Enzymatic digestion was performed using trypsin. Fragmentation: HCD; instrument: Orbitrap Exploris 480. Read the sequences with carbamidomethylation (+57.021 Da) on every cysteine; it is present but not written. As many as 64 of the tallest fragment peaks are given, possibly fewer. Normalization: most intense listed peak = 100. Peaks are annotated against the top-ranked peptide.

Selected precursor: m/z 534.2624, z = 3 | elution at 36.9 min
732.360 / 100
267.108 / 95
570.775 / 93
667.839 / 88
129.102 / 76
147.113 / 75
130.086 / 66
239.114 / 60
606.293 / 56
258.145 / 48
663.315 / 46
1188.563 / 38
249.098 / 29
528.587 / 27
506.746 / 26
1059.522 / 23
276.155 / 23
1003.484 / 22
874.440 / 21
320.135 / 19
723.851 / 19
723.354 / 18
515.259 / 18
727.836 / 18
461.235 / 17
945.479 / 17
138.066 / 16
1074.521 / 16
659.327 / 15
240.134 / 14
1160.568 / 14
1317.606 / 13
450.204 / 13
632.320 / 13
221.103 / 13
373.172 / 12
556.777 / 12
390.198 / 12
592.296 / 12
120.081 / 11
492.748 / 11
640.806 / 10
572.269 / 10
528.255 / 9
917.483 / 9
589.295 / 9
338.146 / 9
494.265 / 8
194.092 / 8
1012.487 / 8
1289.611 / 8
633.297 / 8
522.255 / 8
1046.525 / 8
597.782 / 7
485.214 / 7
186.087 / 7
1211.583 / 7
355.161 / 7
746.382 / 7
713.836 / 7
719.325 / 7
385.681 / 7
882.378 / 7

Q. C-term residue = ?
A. It is lysine (K).

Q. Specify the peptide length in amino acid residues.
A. 13 residues in total.

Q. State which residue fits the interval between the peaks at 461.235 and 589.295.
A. Measured gap 128.060 versus residue mass 128.059: a match to glutamine (Q).

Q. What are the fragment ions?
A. y1 +K (147.113); y2 +E (276.155); y3 +N (390.198); y4 +A (461.235); y5 +Q (589.295); y8++ +REL (494.265); y10++ +FE (632.320); y11++ +A (667.839); y12++ +E (732.360); b2 +HE (267.108); b3 +A (338.146); b4 +F (485.214); b6++ +ER (385.681); b7++ +E (450.204); b8 +L (1012.487); b8++ (506.746); b9++ +Q (570.775); b10 +A (1211.583); b10++ (606.293); b11++ +N (663.315); b12++ +E (727.836); y1-H2O (129.102); y1-NH3 (130.086); y2-H2O (258.145); y3-NH3 (373.172); y5-NH3 (572.269); y11-NH3++ (659.327); y12-H2O++ (723.354); y12-NH3++ (723.851); b2-H2O (249.098); b3-H2O (320.135); b7-NH3 (882.378); b10-NH3++ (597.782); b12-NH3++ (719.325); a2 (239.114); prec-H2O+++ (528.255); prec-NH3+++ (528.587); internal AN (186.087); imm F (120.081)

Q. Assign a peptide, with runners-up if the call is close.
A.
1. HEAFERELQANEK (confidence 0.99)

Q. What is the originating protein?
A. Spectrin beta chain, non-erythrocytic 1 isoform X1 (LOC113507246, A0A7E5WZP3), residues 1475 to 1487.